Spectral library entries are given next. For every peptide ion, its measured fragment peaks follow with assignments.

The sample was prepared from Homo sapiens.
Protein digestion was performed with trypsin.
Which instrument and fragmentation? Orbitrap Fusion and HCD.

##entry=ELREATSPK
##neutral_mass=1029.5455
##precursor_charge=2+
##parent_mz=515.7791
n	peak_mz	RelativeIntensity	annotation
1	129.102	136	y1-H2O
2	130.086	44	y1-NH3
3	136.061	18
4	147.113	98	y1
5	178.226	38
6	185.091	13	int(SP)
7	197.127	15
8	209.127	15
9	215.138	56	a2
10	226.155	267	y2-H2O
11	227.138	16	y2-NH3
12	244.165	714	y2
13	331.197	89	y3
14	332.673	14
15	364.196	20
16	376.190	14
17	385.195	50	b7-H2O 2+
18	399.233	48	b3
19	429.300	14
20	432.244	30	y4
21	451.258	283	y8 2+
22	461.200	18
23	463.489	13
24	471.188	17
25	476.262	17
26	477.795	13
27	478.651	14
28	479.033	17
29	484.761	81
30	488.762	20
31	493.532	13
32	493.768	41
33	497.768	122
34	498.209	19
35	500.283	15	a4
36	500.773	57
37	503.279	43	y5
38	506.774	359	prec-H2O 2+
39	507.768	36
40	528.276	35	b4
41	571.226	13
42	571.320	18	a5
43	599.313	51	b5
44	632.325	39	y6
45	640.339	15
46	656.335	35
47	658.349	42
48	664.340	13
49	672.366	40	a6
50	682.348	73	b6-H2O
51	700.361	170	b6
52	720.330	16
53	741.387	59
54	742.379	39
55	743.364	137
56	751.372	62
57	757.385	67
58	759.398	317	a7
59	769.383	365	b7-H2O
60	771.400	21	y7-NH3
61	787.393	1000	b7
62	884.449	19	b8
63	901.469	16
64	902.457	158
Estimated confidence: 99%

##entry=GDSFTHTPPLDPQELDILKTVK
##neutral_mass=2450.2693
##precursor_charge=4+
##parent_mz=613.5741
n	peak_mz	RelativeIntensity	annotation
1	110.071	49	Imm-H
2	115.086	111
3	120.080	111	Imm-F
4	127.050	443
5	129.102	162	y1-H2O
6	130.086	49	y1-NH3
7	145.061	197	a2
8	147.113	158	y1
9	173.056	270	b2
10	178.226	83
11	183.148	70
12	207.113	168
13	226.118	297	int(PQ)
14	239.113	153	int(TH)
15	246.181	67	y2
16	326.170	288	int(PLD)
17	340.162	75	int(THT)
18	347.229	180	y3
19	355.160	255	int(PQE)
20	361.148	94
21	404.173	49
22	413.179	82	b8-H2O 2+
23	422.184	118	b8 2+
24	423.223	491	int(PPLD)
25	428.589	307	y11 3+
26	428.924	311	y11 3+ 13C
27	461.705	109	b9-H2O 2+
28	468.244	49	int(PQEL)
29	470.186	88	int(DPQE)
30	470.709	99	b9 2+
31	475.323	193	y4
32	498.339	191
33	529.827	83	y9 2+
34	574.262	267
35	583.270	169	int(PQELD)
36	584.849	124	y10-H2O 2+
37	585.342	210	y10-NH3 2+
38	588.406	261	y5
39	624.862	219
40	633.377	78	y11-H2O 2+
41	642.381	1000	y11 2+
42	661.328	46
43	696.357	47	int(PQELDI)
44	699.894	168	y12 2+
45	700.397	173	y12 2+ 13C
46	701.491	170	y6
47	728.297	180	b7-H2O
48	746.310	184	b7
49	762.380	152
50	793.385	152
51	804.965	149	y14 2+
52	816.516	433	y7
53	825.349	47	b8-H2O
54	853.490	215	y15 2+
55	853.989	275	y15 2+ 13C
56	929.600	379	y8
57	978.463	114
58	996.480	247
59	1058.643	460	y9
60	1150.516	81	b11-H2O
61	1168.526	116	b11
62	1169.682	80	y10-NH3
63	1186.702	168	y10
64	1283.758	251	y11
Estimated confidence: 99%